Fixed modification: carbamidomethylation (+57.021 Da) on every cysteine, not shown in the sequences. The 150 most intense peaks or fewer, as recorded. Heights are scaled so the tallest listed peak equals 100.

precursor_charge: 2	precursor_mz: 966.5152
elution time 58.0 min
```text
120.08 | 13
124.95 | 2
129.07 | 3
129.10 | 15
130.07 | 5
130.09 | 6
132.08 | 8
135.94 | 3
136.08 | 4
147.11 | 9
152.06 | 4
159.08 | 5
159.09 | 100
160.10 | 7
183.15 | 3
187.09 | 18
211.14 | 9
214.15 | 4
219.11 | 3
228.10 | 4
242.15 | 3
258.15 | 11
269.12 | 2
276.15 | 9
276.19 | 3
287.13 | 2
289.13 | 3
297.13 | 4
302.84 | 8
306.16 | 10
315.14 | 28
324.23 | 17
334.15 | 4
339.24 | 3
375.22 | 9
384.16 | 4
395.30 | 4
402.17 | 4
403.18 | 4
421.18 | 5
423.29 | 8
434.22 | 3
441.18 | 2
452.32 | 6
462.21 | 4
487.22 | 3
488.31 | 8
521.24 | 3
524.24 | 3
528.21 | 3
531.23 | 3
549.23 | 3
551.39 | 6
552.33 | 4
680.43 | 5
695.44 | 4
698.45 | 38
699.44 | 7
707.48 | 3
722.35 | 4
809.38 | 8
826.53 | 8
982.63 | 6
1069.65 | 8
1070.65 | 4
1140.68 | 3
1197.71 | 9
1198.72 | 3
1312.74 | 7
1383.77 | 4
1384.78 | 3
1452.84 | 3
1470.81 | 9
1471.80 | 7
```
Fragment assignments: 147.11 -> y1 | 276.15 -> y2 | 375.22 -> y3 | 488.31 -> y4 | 698.45 -> y6 | 826.53 -> y7 | 982.63 -> y9 | 1069.65 -> y10 | 1140.68 -> y11 | 1197.71 -> y12 | 1312.74 -> y13 | 1383.77 -> y14 | 1470.81 -> y15 | 129.07 -> b2 | 315.14 -> b3 | 462.21 -> b4 | 549.23 -> b5 | 129.10 -> y1-H2O | 130.09 -> y1-NH3 | 258.15 -> y2-H2O | 680.43 -> y6-H2O | 297.13 -> b3-H2O | 531.23 -> b5-H2O | 434.22 -> a4 | 521.24 -> a5 | 183.15 -> internal PL-CO | 211.14 -> internal PL | 306.16 -> internal WF-CO | 324.23 -> internal PLL | 334.15 -> internal WF | 339.24 -> internal KPL | 423.29 -> internal PLLV | 452.32 -> internal KPLL | 552.33 -> internal PLLVE | 120.08 -> imm. F | 159.09 -> imm. W | 160.10 -> imm. W iso1 | 699.44 -> y6 iso1 | 1070.65 -> y10 iso1 | 1198.72 -> y12 iso1 | 1384.78 -> y14 iso1 | 1471.80 -> y15 iso1
Peptide matches:
* GAWFSADGASGVKPLLVEK (firm, 99%)
Mods: none | Formula: C89H138N22O26 | Precursor mass error: +0.3 ppm | Intensity explained: 75% | Backbone bonds with an ion: 15 of 18 | Source protein: Ice nucleation protein (PROFUN_00189, A0A2P6P0Y4) | Order not shown by the fragments: G1-A2, G11-V12, P14-L15

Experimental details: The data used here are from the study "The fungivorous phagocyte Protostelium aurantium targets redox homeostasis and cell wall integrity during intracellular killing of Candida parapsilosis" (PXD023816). The study's record names Lodderomyces parapsilosis and Planoprotostelium fungivorum. Conditions of this sample: material: amoeba trophozoite cytoplasmic granules; medium: 2 mM phosphate buffer with Candida parapsilosis as food; extract: 2% acetic acid extract of membrane pellet, 10 kDa concentrated. Cleaved with trypsin. MS instrument: Q Exactive HF.